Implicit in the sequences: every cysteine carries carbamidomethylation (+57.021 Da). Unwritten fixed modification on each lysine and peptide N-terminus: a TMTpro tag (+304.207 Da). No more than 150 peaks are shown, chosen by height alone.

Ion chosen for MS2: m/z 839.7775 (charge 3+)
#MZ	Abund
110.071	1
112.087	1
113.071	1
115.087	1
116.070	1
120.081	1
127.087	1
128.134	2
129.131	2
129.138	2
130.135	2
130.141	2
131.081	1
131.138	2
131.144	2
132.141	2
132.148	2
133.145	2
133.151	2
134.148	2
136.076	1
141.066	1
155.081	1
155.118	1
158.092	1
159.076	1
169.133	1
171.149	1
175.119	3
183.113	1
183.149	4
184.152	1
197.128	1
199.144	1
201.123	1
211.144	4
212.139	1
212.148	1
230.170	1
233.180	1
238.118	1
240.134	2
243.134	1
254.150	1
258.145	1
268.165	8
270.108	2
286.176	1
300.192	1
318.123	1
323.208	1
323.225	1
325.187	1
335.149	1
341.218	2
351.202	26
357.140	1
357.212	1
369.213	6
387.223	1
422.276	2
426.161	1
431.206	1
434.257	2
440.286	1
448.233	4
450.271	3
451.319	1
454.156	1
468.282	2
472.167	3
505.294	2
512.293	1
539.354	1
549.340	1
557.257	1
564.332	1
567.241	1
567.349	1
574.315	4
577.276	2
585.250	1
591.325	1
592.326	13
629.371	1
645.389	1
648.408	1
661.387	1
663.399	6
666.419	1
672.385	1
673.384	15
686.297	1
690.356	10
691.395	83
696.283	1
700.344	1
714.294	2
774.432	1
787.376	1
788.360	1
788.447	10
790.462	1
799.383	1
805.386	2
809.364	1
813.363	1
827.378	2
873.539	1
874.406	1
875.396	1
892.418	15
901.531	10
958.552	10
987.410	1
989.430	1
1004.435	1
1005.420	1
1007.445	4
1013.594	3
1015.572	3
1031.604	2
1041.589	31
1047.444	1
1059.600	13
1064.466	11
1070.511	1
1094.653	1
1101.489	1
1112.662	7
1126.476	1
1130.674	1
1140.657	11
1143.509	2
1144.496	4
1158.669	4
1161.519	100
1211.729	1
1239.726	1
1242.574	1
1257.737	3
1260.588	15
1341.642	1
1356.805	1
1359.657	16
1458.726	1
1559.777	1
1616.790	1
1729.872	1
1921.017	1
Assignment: EASVPLGTVVVPGDSDLELCR - 0.99
Precursor mass error: -0.4 ppm
Order not shown by the fragments: none
Peak annotations: y1 = 175.119, y2 = 335.149, y3 = 448.233, y4 = 577.276, y5 = 690.356, y6 = 805.386, y7 = 892.418, y8 = 1007.445, y9 = 1064.466, y10 = 1161.519, y11 = 1260.588, y12 = 1359.657, y13 = 1458.726, y14 = 1559.777, y15 = 1616.790, y16 = 1729.872, b1 = 434.257, b2 = 505.294, b3 = 592.326, b4 = 691.395, b5 = 788.447, b6 = 901.531, b7 = 958.552, b8 = 1059.600, b9 = 1158.669, b10 = 1257.737, b11 = 1356.805, y1-NH3 = 158.092, y2-NH3 = 318.123, y3-NH3 = 431.206, y6-H2O = 787.376, y6-NH3 = 788.360, y7-H2O = 874.406, y7-NH3 = 875.396, y8-H2O = 989.430, y9-NH3 = 1047.444, y10-H2O = 1143.509, y10-NH3 = 1144.496, y11-H2O = 1242.574, y12-H2O = 1341.642, b3-H2O = 574.315, b4-H2O = 673.384, b8-H2O = 1041.589, b9-H2O = 1140.657, b10-H2O = 1239.726, a3 = 564.332, a4 = 663.399, a6 = 873.539, a8 = 1031.604, a9 = 1130.674, int PG-CO = 127.087, int AS-CO = 131.081, int AS-H2O = 141.066, int PG = 155.081, int AS = 159.076, int VP-CO = 169.133, int VV-CO = 171.149, int TV-H2O = 183.113, int PL-CO = 183.149, int VP = 197.128, int VV = 199.144, int TV = 201.123, int PL = 211.144, int ASV-H2O = 240.134, int LE = 243.134, int VPG = 254.150, int ASV = 258.145, int PLG = 268.165, int PGD = 270.108, int TVV = 300.192, int PGDS = 357.140, int GTVV = 357.212, int PLGT = 369.213, int PLGTV = 468.282, int PGDSD = 472.167, int PLGTVV = 567.349, int PGDSDL = 585.250, immonium R-NH3 = 112.087, reporter = 128.134, reporter = 129.131, reporter = 129.138, reporter = 130.135, reporter = 130.141, reporter = 131.138, reporter = 131.144, reporter = 132.141, reporter = 132.148, reporter = 133.145, reporter = 133.151, reporter = 134.148, int PL-CO 13C = 184.152, int PL 13C = 212.148

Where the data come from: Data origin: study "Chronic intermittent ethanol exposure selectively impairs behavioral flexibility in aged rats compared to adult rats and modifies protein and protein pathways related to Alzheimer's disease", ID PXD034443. The sample originates from Rattus norvegicus. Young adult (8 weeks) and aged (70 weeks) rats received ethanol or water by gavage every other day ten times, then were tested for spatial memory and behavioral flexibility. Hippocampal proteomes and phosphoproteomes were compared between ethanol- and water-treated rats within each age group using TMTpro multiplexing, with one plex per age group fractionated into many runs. Sample details: material: hippocampus; time: aged (70 weeks old at start); tmt mix: ethanol gavage and water gavage rats; fraction: 18. The digestion used trypsin. Spectrometer: Q Exactive HF.